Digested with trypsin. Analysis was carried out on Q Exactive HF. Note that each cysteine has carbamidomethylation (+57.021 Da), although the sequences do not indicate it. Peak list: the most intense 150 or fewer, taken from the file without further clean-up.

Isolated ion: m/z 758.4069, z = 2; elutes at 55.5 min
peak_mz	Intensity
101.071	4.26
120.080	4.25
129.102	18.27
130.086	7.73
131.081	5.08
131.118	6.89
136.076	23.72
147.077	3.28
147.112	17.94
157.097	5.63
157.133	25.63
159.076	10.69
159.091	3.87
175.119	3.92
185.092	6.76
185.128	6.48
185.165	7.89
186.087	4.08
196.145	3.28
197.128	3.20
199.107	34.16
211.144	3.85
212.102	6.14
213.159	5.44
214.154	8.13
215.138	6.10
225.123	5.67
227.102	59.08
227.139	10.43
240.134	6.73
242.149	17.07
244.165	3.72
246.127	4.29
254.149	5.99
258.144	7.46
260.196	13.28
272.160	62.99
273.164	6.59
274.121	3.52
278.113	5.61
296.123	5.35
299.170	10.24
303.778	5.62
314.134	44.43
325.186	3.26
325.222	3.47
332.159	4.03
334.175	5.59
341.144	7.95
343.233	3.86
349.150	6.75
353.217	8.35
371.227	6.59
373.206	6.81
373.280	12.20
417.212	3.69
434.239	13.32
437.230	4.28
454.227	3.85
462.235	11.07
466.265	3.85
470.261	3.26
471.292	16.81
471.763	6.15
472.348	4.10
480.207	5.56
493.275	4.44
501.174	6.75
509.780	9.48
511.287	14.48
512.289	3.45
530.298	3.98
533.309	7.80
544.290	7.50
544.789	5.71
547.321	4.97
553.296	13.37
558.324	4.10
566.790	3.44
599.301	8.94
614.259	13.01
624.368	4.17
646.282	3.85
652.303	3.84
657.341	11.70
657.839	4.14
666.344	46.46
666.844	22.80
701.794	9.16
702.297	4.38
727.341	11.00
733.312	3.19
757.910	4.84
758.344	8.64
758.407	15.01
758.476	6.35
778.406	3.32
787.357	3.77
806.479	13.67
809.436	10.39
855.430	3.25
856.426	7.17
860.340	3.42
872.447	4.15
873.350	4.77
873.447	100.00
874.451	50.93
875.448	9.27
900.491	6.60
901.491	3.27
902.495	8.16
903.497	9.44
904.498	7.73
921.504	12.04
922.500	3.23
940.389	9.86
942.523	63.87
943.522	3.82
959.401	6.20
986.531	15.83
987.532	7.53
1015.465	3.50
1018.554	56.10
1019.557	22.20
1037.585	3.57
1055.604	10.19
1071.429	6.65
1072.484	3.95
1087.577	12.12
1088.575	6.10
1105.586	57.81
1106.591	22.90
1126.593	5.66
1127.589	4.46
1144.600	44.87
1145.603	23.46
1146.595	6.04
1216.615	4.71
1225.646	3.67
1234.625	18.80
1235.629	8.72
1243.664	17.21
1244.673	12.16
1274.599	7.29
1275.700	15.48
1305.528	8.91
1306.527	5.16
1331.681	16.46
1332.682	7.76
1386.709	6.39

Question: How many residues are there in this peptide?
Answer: The peptide is 14 residues long.

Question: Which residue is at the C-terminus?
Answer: Lysine [K].

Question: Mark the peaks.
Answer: 147.112: y1 +K, 260.196: y2 +L, 373.280: y3 +L, 472.348: y4 +V, 806.479: y7 +GNY, 921.504: y8 +D, 1018.554: y9 +P, 509.780: y9²⁺, 1105.586: y10 +S, 553.296: y10²⁺, 1234.625: y11 +E, 1331.681: y12 +P, 666.344: y12²⁺, 185.128: b2 +AL, 129.102: y1-H2O, 130.086: y1-NH3, 903.497: y8-H2O, 1087.577: y10-H2O, 544.290: y10-H2O²⁺, 1216.615: y11-H2O, 657.341: y12-H2O²⁺, 157.133: a2, 758.407: prec²⁺, 296.123: int. PES-H2O, 314.134: int. PES, 646.282: int. PDGNYV, 136.076: Imm-Y, 544.789: y10-H2O²⁺ isotope, 657.839: y12-H2O²⁺ isotope, 666.844: y12²⁺ isotope, 904.498: y8-H2O isotope, 922.500: y8 isotope, 1019.557: y9 isotope, 1088.575: y10-H2O isotope, 1106.591: y10 isotope, 1235.629: y11 isotope, 1332.682: y12 isotope

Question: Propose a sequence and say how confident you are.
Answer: ALPESPDGNYVLLK
ID confidence: 0.99

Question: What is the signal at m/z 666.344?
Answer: You are looking at y12²⁺ at m/z 666.344, which corresponds to the last 12 residues (PESPDGNYVLLK), charge 2+.

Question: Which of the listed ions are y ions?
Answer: y1, y2, y3, y4, y7, y8, y9, y10, y11 and y12.